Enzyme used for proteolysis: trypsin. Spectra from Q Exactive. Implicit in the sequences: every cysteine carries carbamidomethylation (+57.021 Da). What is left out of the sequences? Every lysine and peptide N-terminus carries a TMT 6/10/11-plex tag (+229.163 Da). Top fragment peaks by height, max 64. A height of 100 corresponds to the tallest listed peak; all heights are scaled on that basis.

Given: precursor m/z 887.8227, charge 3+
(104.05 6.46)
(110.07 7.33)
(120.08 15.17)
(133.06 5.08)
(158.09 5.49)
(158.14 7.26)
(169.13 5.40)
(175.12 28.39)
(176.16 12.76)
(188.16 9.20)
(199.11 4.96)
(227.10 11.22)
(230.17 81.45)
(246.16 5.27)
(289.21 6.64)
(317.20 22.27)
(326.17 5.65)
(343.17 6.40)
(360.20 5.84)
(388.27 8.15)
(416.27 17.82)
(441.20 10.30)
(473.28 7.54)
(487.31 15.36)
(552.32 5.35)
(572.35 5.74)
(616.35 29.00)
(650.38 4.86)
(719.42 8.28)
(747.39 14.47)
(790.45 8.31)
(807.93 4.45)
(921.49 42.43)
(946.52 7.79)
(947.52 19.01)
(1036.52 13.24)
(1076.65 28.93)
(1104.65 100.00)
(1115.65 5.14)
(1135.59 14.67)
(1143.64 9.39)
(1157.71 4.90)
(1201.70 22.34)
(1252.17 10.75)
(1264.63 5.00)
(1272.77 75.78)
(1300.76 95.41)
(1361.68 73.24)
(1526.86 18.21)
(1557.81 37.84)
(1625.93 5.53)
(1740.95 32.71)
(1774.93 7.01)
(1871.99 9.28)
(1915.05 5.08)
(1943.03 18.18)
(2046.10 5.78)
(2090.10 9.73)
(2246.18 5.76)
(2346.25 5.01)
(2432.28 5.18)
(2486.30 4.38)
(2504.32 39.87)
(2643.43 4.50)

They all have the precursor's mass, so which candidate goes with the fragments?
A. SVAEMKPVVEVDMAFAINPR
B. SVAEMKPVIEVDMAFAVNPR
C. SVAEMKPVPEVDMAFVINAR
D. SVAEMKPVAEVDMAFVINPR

C = SVAEMKPVPEVDMAFVINAR. Matched b and y ions by option: 14 for A, 14 for B, 30 for C and 15 for D.

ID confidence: high
Peak identities:
ion	m/z
b6	1104.65
b8	1300.76
intact tag	230.17
a8	1272.77
y12	1361.68
y8	921.49
y14	1557.81
b12	1740.95
b4	616.35
a6	1076.65
y1	175.12
b7	1201.70
b1	317.20
b10	1526.86
b14	1943.03
b2	416.27
b3	487.31
Imm-F	120.08
y10	1135.59
b5	747.39
y9	1036.52
int. PE	227.10
int. PEVD	441.20
b15	2090.10
b13	1871.99
y7	790.45
y6	719.42
a2	388.27
y4	473.28
a1	289.21
Imm-M	104.05
y3-17	343.17
y3	360.20
y16	2046.10
y18	2246.18
y5	572.35
int. VPE	326.17
b11	1625.93
y1-17	158.09
y2	246.16
y15	1915.05
y11	1264.63
int. PE-28	199.11